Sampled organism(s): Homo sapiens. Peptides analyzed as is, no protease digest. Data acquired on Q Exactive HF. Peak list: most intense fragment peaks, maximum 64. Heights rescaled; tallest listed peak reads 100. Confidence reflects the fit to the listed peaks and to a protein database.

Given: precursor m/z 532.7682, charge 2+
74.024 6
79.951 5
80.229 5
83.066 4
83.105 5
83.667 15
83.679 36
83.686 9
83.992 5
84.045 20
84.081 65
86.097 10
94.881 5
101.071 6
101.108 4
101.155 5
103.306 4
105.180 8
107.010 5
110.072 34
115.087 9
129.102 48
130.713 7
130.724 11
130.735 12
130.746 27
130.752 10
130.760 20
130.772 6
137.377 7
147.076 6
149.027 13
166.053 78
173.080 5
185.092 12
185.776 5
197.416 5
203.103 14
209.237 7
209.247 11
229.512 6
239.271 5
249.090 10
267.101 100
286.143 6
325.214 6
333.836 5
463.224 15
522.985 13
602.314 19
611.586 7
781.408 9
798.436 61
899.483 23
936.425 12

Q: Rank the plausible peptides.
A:
  KSKEEPVTM[Oxidation] (prob. 99%)

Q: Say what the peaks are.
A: y1 at 166.05 | y2 at 267.10 | y4 at 463.22 | b5 at 602.31 | b7 at 798.44 | b8 at 899.48 | y2-CH4SO at 203.10 | y2-H2O at 249.09 | b7-NH3 at 781.41 | a1 at 101.11 | immonium E-H2O at 84.05 | immonium K-NH3 at 84.08

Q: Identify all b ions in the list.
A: b5, b7 and b8.

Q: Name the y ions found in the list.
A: y1, y2 and y4.

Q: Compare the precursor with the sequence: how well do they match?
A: Error -0.1 ppm vs. calculated m/z 532.7683.

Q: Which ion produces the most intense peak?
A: m/z 267.101 is due to y2, that is, the last 2 residues (TM), charge 1+.